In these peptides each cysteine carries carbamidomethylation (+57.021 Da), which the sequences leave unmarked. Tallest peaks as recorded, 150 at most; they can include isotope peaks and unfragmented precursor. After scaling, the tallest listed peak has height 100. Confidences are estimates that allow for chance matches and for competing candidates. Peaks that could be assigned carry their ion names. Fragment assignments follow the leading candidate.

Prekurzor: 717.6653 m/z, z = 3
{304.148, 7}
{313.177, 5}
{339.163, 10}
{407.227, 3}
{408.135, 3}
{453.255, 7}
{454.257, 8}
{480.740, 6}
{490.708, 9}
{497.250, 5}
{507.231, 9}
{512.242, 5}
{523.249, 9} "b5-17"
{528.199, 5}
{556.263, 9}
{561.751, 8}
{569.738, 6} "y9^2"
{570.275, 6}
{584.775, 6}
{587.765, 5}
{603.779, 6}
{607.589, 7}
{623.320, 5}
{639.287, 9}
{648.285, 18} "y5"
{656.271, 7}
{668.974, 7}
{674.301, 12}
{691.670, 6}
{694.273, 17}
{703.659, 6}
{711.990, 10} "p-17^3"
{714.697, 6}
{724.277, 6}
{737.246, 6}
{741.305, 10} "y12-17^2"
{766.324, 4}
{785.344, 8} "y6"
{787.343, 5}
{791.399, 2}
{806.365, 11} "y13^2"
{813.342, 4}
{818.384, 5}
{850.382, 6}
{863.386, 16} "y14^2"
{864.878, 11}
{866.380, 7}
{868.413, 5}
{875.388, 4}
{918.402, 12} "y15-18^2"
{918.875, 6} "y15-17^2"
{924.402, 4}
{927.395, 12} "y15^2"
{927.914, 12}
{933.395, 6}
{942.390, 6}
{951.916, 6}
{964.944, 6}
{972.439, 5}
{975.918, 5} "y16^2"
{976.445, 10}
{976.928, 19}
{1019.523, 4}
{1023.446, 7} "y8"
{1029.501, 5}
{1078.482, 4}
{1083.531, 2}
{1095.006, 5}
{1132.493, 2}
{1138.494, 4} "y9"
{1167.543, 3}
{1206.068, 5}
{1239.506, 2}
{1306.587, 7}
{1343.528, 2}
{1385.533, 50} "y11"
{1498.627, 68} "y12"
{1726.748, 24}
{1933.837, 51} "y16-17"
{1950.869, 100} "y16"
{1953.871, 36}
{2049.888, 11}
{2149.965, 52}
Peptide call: LSPQNLLSCDTHHQQGCR 99%
Mods: only the fixed ones; Molecular formula: C86H139N31O30S2; Monoisotopic mass: 2149.9746 Da; Intensity explained: 44%; Cleavages seen: 10 of 17; Taxon: Mus musculus; Neutral mass: 2149.974 Da; Residues whose order the peaks leave open: L1-S2, S8-C9, T11-H12, Q14-R18

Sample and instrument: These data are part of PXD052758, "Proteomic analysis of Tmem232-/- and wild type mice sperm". Sample source (organism): Mus musculus. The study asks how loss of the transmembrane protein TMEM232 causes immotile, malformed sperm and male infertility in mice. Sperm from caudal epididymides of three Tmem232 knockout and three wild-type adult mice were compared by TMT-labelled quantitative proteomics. The sample was digested using trypsin. The instrument in this experiment was timsTOF Pro. The peak lists were processed by MaxQuant, which moves fragments of known charge to their 1+ m/z.